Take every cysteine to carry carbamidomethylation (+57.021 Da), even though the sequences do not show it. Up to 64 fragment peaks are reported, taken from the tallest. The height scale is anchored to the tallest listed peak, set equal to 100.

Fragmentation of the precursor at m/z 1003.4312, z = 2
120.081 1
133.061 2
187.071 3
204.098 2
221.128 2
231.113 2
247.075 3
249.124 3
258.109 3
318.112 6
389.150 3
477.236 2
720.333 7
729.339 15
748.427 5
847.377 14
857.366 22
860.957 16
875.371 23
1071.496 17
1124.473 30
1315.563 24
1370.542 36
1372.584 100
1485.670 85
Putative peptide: FTLDCTHPVEDGIMDAAN - firm
Chemical formula: C84H128N22O31S2
Theoretical neutral mass: 2004.8557 Da
Mass error: -3.9 ppm
Bonds covered: 9 of 17
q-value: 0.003
Species: Homo sapiens
Measured neutral mass: 2004.848 Da
Termini: one end was not made by the enzyme
What each peak is: 120.081: imm(F) | 133.061: y(1) | 187.071: y(2)-NH3 | 204.098: y(2) | 221.128: a(2) | 231.113: b(2)-H2O | 247.075: internal MD | 249.124: b(2) | 258.109: y(3)-NH3 | 318.112: internal MDA | 389.150: internal LDC | 477.236: b(4) | 847.377: a(7) | 857.366: b(7)-H2O | 875.371: b(7) | 1071.496: b(9) | 1315.563: b(11) | 1372.584: b(12) | 1485.670: b(13)

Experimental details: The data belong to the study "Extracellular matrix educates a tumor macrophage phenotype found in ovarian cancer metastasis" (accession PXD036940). Taxonomy: Homo sapiens. Sample conditions: clinical group: ovarian cancer metastasis; extract: ECM enrichment, urea solubilization, trypsin digest. Protease: trypsin. Data acquired on Q Exactive.